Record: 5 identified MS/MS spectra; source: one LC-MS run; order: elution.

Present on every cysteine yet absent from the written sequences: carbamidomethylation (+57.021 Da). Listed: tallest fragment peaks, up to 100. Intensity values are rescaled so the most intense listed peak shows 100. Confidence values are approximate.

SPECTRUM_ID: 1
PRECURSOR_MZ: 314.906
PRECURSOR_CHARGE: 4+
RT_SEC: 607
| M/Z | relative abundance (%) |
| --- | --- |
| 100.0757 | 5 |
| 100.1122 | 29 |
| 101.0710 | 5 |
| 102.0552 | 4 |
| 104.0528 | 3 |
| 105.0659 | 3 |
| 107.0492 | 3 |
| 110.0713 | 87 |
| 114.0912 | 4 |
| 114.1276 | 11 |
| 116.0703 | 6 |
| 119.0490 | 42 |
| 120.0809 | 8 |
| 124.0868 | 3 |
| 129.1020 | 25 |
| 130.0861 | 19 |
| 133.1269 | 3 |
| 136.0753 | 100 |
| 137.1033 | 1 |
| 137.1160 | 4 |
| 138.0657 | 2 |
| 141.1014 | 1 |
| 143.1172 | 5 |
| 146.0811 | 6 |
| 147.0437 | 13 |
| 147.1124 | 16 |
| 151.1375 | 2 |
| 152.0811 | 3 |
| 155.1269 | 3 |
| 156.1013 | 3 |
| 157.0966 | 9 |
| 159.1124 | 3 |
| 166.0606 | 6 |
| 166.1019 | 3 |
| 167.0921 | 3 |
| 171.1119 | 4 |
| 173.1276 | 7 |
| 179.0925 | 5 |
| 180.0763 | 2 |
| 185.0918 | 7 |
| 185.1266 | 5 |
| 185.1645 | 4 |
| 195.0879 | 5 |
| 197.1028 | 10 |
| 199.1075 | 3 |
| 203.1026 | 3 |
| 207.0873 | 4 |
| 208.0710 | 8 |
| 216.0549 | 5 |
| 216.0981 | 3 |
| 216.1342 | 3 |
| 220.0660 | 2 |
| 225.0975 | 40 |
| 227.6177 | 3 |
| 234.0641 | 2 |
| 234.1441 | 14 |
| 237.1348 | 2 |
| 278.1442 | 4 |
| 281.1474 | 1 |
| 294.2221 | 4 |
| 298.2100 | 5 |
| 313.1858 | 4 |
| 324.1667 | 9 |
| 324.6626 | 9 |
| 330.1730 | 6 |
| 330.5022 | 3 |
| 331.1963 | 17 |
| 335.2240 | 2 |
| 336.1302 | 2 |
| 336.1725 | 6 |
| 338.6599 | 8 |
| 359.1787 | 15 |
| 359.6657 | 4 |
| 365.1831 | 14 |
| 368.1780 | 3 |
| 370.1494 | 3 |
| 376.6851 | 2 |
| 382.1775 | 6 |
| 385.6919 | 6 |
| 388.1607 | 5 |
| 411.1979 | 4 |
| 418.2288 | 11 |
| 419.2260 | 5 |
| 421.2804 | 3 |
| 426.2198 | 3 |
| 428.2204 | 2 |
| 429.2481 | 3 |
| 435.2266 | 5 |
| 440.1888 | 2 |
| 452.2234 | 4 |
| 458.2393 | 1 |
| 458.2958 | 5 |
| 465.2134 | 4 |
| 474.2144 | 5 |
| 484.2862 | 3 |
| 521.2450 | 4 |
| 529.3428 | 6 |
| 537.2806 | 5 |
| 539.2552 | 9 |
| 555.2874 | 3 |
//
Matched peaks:
| m/z | ion |
|---|---|
| 136.0753 | immonium Y |
| 110.0713 | immonium H |
| 225.0975 | internal SH |
| 129.1020 | y1-18 |
| 130.0861 | y1-17 |
| 331.1963 | y3 |
| 147.1124 | y1 |
| 234.1441 | y2 |
| 365.1831 | y10^3 |
| 418.2288 | y4 |
| 197.1028 | internal SH-28 |
| 324.1667 | internal SHV |
| 157.0966 | y3-18^2 |
| 185.0918 | internal SP |
| 336.1725 | y9^3 |
| 385.6919 | y7^2 |
| 435.2266 | y8^2 |
| 388.1607 | b3 |
| 101.0710 | immonium Q |
| 537.2806 | y5-18 |
| 278.1442 | y5^2 |
| 207.0873 | internal SH-18 |
| 411.1979 | internal SHVS |
| 313.1858 | y3-18 |
| 452.2234 | internal HVSQ |
| 216.0981 | internal SQ |
| 216.1342 | y2-18 |
| 426.2198 | y8-18^2 |
| 166.1019 | y3^2 |
| 555.2874 | y5 |
| 370.1494 | b3-18 |
| 237.1348 | internal HV |
| 440.1888 | internal SQHS |
| 376.6851 | y7-18^2 |
Proposed sequence: YSHVSQHSPSK, 0.99
Protein's organism: Homo sapiens; Measured neutral mass: 1255.595 Da; Order taken from the database: S5-Q6

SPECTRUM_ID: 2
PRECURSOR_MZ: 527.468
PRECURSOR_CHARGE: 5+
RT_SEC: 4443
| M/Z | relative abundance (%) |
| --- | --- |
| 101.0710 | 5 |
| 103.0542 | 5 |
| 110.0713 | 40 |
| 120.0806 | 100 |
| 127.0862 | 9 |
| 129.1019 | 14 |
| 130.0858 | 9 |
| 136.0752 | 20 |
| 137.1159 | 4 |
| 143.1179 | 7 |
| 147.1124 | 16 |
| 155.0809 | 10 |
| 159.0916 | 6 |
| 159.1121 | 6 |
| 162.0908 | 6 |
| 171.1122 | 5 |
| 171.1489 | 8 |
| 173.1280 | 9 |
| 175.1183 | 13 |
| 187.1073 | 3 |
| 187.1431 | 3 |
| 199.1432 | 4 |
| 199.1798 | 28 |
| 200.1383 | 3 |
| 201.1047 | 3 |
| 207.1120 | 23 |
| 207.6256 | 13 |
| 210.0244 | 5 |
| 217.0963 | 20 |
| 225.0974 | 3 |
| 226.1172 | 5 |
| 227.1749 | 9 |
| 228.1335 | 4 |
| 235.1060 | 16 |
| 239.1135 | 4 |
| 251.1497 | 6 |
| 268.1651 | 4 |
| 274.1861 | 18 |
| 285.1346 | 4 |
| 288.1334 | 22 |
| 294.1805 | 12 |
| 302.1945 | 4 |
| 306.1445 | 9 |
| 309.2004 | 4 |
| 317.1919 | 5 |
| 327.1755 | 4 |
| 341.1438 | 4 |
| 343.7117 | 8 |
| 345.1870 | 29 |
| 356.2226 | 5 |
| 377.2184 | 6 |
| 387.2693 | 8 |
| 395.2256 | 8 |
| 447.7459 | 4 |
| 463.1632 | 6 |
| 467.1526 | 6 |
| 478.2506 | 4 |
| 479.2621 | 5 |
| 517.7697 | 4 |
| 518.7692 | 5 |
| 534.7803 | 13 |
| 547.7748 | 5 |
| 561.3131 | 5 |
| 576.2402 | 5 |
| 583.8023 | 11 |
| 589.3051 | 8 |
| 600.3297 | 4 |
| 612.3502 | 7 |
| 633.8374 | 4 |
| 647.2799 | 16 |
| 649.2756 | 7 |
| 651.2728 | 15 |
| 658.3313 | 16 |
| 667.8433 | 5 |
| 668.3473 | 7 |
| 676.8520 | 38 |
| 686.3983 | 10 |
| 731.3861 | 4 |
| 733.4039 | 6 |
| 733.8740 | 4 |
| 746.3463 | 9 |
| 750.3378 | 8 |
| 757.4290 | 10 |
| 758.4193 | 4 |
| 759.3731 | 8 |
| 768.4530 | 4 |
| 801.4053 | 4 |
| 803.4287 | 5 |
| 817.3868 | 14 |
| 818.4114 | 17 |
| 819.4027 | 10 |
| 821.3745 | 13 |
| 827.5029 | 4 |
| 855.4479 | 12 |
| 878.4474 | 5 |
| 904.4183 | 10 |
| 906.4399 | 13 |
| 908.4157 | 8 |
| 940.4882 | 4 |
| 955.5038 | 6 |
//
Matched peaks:
| m/z | ion |
|---|---|
| 120.0806 | immonium F |
| 110.0713 | immonium H |
| 345.1870 | b3 |
| 136.0752 | immonium Y |
| 274.1861 | y2 |
| 175.1183 | y1 |
| 534.7803 | b9^2 |
| 589.3051 | b5 |
| 387.2693 | y3 |
| 803.4287 | b7 |
| 561.3131 | a5 |
| 101.0710 | immonium Q |
| 317.1919 | a3 |
| 878.4474 | precursor^3 |
| 327.1755 | b3-18 |
| 801.4053 | y7-17 |
| 478.2506 | y8^2 |
| 940.4882 | b8 |
Proposed sequence: RTSPFLTHQVFNSYHSETNIVR, 0.90
Protein's organism: Homo sapiens; Measured neutral mass: 2632.304 Da; Order taken from the database: R1-S3, P4-F5, L6-T7, V10-Y14, H15-N19

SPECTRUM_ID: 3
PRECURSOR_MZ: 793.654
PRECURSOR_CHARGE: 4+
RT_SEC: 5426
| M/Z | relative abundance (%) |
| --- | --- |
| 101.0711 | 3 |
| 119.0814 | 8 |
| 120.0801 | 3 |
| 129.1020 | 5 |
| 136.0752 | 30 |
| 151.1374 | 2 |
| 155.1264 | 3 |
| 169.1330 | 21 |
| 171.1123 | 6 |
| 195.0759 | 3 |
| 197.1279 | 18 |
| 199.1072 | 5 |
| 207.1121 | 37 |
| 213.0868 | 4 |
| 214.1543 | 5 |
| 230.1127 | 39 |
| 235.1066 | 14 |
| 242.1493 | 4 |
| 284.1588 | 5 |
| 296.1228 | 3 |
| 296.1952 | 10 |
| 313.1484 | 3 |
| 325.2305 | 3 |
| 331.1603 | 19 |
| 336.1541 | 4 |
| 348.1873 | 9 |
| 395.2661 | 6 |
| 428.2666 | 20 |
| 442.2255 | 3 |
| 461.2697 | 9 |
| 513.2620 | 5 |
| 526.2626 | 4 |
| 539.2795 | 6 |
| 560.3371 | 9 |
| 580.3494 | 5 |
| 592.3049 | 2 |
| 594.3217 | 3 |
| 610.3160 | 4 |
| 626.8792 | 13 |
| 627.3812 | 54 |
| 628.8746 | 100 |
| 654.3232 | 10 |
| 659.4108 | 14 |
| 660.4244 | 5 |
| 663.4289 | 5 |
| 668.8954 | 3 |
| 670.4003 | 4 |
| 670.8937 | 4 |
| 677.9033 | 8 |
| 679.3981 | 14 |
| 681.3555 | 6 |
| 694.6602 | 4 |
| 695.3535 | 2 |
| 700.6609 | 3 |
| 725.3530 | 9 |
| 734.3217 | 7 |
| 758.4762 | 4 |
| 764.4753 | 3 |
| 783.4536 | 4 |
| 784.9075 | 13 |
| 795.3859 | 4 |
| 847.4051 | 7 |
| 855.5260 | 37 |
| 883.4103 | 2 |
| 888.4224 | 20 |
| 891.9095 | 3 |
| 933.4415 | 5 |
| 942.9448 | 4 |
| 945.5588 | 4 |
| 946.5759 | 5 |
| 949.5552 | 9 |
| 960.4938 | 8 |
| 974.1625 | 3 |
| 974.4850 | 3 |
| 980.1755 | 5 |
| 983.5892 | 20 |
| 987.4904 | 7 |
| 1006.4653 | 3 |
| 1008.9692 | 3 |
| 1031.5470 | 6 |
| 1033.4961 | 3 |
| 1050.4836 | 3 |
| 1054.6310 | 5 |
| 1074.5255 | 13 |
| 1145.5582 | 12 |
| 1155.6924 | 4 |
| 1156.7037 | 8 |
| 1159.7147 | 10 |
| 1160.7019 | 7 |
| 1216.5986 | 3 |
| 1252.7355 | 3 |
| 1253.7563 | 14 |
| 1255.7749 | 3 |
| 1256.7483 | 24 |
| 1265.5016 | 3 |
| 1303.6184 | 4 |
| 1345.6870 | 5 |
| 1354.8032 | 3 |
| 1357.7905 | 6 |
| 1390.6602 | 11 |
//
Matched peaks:
| m/z | ion |
|---|---|
| 230.1127 | internal TAG |
| 207.1121 | a2 |
| 855.5260 | y8 |
| 136.0752 | immonium Y |
| 428.2666 | y8^2 |
| 983.5892 | y10 |
| 331.1603 | y3-17 |
| 659.4108 | y6 |
| 235.1066 | b2 |
| 296.1952 | internal PVV |
| 348.1873 | y3 |
| 560.3371 | y5 |
| 461.2697 | y4 |
| 395.2661 | internal PVVV |
| 129.1020 | y1-18 |
| 1054.6310 | y11 |
| 758.4762 | y7 |
| 336.1541 | b3 |
| 942.9448 | b17-18^2 |
| 101.0711 | immonium Q |
| 120.0801 | immonium F |
| 1008.9692 | b18^2 |
| 1265.5016 | b11 |
| 1050.4836 | b19-18^2 |
Proposed sequence: AYTDFQNNHSSPKPTTLNTAGAPVVVISNK, 0.90
Protein's organism: Homo sapiens; Measured neutral mass: 3170.587 Da; Order taken from the database: A1-Y2, D4-S11, P12-N18, G21-A22, S28-K30

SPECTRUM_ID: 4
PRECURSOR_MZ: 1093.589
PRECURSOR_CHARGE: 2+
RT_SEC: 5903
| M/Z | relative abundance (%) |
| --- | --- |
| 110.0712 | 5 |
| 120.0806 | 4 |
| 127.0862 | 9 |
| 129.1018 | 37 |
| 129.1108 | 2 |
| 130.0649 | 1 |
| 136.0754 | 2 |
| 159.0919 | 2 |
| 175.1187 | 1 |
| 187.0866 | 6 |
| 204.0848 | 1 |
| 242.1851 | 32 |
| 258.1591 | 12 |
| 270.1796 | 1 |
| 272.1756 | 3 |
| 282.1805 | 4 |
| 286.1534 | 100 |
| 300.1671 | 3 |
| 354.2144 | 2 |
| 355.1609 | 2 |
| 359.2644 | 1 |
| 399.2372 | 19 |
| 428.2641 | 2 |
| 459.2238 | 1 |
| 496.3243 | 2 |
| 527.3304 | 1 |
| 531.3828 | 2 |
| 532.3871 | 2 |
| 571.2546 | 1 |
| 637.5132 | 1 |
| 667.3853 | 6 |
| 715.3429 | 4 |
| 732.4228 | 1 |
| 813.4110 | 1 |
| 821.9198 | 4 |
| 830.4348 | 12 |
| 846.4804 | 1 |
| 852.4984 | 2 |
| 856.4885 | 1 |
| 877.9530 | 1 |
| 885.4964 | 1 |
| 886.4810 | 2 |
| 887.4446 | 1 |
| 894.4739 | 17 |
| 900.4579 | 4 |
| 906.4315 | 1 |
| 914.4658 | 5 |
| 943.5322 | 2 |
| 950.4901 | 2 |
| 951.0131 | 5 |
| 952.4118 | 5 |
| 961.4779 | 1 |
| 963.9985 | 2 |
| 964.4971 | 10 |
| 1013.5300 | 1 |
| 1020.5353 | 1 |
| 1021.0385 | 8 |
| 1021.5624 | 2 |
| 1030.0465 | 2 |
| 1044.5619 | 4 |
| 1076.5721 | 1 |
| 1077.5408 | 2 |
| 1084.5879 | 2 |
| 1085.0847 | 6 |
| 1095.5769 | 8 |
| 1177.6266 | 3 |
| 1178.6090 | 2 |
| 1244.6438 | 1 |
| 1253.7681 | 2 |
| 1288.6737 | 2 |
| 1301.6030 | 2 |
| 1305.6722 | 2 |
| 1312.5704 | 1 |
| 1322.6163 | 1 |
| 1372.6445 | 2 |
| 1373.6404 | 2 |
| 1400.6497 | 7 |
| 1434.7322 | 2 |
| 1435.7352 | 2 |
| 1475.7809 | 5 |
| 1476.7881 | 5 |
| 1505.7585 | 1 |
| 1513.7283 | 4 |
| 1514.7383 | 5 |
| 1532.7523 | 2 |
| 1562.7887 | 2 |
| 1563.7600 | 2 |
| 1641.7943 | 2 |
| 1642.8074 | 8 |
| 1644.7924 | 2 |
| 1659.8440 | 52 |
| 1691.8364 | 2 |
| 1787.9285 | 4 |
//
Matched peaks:
| m/z | ion |
|---|---|
| 286.1534 | b2 |
| 1659.8440 | y15 |
| 129.1018 | y1-18 |
| 242.1851 | y2-18 |
| 399.2372 | b3 |
| 894.4739 | y16^2 |
| 830.4348 | y15^2 |
| 258.1591 | a2 |
| 1642.8074 | y15-17 |
| 667.3853 | y6 |
| 1085.0847 | precursor-17^2 |
| 110.0712 | immonium H |
| 951.0131 | y17^2 |
| 914.4658 | b16^2 |
| 821.9198 | y15-17^2 |
| 1787.9285 | y16 |
| 120.0806 | immonium F |
| 1177.6266 | y10 |
| 272.1756 | internal WI-28 |
| 300.1671 | internal WI |
| 428.2641 | internal WIK |
| 943.5322 | y8 |
| 1435.7352 | y12+i |
| 1084.5879 | precursor-18^2 |
| 496.3243 | y4 |
| 159.0919 | immonium W |
| 1434.7322 | y12 |
| 1305.6722 | y11 |
| 1288.6737 | y11-17 |
| 136.0754 | immonium Y |
| 1562.7887 | y14 |
| 355.1609 | internal PGAE |
| 354.2144 | internal KPGA |
| 963.9985 | b17^2 |
| 1020.5353 | b18^2 |
| 527.3304 | b4 |
| 359.2644 | y3 |
| 813.4110 | y7-17 |
| 1505.7585 | y13 |
Proposed sequence: VWIKPGAEQSFLYGNHVLK, 0.99
Protein's organism: Homo sapiens; Measured neutral mass: 2185.163 Da; Order taken from the database: V1-W2, S10-F11, L12-Y13, G14-N15

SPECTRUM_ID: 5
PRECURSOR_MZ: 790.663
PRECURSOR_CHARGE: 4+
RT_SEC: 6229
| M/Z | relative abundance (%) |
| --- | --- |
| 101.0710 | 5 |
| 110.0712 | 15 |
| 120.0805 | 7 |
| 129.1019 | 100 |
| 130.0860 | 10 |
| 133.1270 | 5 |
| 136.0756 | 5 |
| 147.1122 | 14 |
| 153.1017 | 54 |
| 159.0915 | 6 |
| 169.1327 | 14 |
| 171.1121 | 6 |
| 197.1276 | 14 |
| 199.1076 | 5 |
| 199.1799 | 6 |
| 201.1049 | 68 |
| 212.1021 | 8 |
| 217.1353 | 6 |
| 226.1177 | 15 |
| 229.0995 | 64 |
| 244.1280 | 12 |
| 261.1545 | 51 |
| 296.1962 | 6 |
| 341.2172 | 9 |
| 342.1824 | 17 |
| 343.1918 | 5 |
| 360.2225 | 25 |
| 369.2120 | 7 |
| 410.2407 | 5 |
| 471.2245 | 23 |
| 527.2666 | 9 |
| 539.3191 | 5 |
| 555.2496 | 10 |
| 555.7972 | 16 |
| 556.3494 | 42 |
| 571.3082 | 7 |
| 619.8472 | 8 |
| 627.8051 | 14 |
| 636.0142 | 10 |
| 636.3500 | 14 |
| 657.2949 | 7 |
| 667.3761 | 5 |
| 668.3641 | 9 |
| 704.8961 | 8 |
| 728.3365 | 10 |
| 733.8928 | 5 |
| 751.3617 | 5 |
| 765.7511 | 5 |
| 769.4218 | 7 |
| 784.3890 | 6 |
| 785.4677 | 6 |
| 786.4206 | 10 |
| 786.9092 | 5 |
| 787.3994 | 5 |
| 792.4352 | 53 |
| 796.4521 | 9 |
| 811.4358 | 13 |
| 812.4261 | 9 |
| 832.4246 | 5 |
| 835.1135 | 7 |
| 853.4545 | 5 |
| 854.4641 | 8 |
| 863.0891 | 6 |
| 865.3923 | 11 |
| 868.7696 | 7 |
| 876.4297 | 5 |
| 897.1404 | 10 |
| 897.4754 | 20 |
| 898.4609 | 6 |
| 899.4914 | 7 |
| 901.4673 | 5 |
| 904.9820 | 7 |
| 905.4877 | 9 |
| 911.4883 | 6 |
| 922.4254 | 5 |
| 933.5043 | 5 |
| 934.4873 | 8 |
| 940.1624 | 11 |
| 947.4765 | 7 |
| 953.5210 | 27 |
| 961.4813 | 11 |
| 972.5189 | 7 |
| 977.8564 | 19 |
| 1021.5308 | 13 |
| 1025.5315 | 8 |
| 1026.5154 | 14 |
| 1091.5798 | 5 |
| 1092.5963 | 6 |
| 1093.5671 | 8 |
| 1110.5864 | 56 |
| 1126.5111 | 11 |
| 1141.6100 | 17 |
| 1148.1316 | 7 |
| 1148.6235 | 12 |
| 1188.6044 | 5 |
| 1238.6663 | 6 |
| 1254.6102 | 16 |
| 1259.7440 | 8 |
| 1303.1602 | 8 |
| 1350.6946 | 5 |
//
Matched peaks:
| m/z | ion |
|---|---|
| 129.1019 | y1-18 |
| 201.1049 | a2 |
| 229.0995 | b2 |
| 1110.5864 | y10 |
| 261.1545 | y2 |
| 556.3494 | y5 |
| 953.5210 | y18^2 |
| 360.2225 | y3 |
| 471.2245 | b4 |
| 897.4754 | y25^3+i |
| 977.8564 | y27^3 |
| 342.1824 | b3 |
| 555.7972 | y10^2 |
| 1254.6102 | b11 |
| 110.0712 | immonium H |
| 226.1177 | internal QP |
| 147.1122 | y1 |
| 197.1276 | internal PV |
| 169.1327 | internal PV-28 |
| 627.8051 | b11^2 |
| 636.3500 | y18^3+i |
| 811.4358 | y23^3 |
| 1021.5308 | y28^3 |
| 244.1280 | y2-17 |
| 1148.6235 | y22^2+i |
| 1126.5111 | b10 |
| 961.4813 | b18^2 |
| 940.1624 | y26^3 |
| 865.3923 | b7 |
| 636.0142 | y18^3 |
| 728.3365 | b6 |
| 130.0860 | y1-17 |
| 555.2496 | internal PNNTQ |
| 897.1404 | y25^3 |
| 854.4641 | y16^2 |
| 704.8961 | y13^2 |
| 212.1021 | internal PN |
| 1025.5315 | b19^2 |
| 1093.5671 | y10-17 |
| 619.8472 | y11^2 |
| 835.1135 | y24^3 |
| 120.0805 | immonium F |
| 868.7696 | b24^3 |
| 899.4914 | y8 |
| 1148.1316 | y22^2 |
| 769.4218 | y14^2 |
| 369.2120 | internal PTGI |
| 1238.6663 | y11 |
| 171.1121 | internal GI |
| 159.0915 | immonium W |
| 296.1962 | internal PVV |
| 101.0710 | immonium Q |
| 539.3191 | y5-17 |
| 765.7511 | y22^3 |
| 410.2407 | internal PVVN |
| 199.1076 | internal PT |
| 667.3761 | y6-17 |
| 876.4297 | b16^2 |
| 922.4254 | b8 |
| 343.1918 | y3-17 |
Proposed sequence: PMLEWAHGGFKPTGIEGLKPNNTQPVVNK, 0.99
Protein's organism: Homo sapiens; Measured neutral mass: 3158.623 Da; Order taken from the database: G9-F10, P12-T13, G14-I15, G17-L18, P20-N21, N22-Q24, P25-V26

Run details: The biological material was derived from Homo sapiens. Experimental condition: material: cultured cells; method: SILAC triplex (light, medium, heavy), Q Exactive HCD DDA; mixed cell types: embryonic stem cells, embryonic stem cell-derived MSC, bone marrow-derived MSC; extract: chromatin-bound protein fraction; fraction: 12. Proteins were subjected to digestion with trypsin. The method of fragmentation was HCD.